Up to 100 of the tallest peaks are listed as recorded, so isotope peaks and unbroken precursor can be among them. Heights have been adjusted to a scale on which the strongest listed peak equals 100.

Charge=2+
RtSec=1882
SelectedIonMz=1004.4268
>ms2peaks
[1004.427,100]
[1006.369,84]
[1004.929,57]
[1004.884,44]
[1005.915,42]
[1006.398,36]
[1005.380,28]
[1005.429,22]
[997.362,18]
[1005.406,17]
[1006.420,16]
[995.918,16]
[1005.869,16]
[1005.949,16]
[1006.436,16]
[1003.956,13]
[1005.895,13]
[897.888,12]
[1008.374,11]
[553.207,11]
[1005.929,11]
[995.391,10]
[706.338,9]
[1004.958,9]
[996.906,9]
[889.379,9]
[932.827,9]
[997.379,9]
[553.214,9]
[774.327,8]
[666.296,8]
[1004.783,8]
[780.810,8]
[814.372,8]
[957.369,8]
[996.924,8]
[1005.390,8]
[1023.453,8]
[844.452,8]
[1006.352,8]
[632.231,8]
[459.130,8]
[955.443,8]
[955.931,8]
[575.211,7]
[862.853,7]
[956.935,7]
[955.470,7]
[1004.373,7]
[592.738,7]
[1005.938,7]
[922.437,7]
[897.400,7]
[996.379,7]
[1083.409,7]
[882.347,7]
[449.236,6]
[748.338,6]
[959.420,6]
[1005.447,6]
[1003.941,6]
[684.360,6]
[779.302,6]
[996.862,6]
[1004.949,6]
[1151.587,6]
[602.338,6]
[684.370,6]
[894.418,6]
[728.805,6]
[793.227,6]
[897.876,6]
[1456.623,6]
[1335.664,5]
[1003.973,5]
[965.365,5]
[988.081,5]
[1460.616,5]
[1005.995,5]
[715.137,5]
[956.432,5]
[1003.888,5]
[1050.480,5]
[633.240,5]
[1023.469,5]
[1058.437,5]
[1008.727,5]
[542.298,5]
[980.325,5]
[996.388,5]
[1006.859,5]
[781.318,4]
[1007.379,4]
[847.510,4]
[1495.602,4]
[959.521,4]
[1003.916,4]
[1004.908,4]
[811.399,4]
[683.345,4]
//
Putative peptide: DVAEC[Carbamidomethyl]GPQQELDLNS[Phospho]PR
Estimated confidence: 0.90
Theoretical neutral mass: 2006.8405 Da
Matched intensity: 17%
Protein: Mini-chromosome maintenance complex-binding protein (MCMBP, Q9BTE3)
Location: 104-120
Observed mass: 2006.839 Da
Order not fixed by the main ion series: D1-C5, P7-Q9, L11-D12, N14-R17
Annotation: 553.214 [y4], 666.296 [y5 +L], 894.418 [y7 +LD], 1023.453 [y8 +E], 575.211 [b5], 632.231 [b6 +G], 683.345 [y6-H3PO4], 1335.664 [y12-H3PO4], 748.338 [y13-H3PO4²⁺], 955.443 [precursor-H3PO4²⁺], 995.918 [precursor-NH3²⁺], 1004.427 [precursor²⁺], 633.240 [b6 M+1]

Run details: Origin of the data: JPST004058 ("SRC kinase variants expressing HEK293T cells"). Origin (species): Homo sapiens. Sample conditions: strain: HEK293T; material: cell lysate; extract: TiO2 phosphopeptide enrichment. The enzyme used for digestion was trypsin.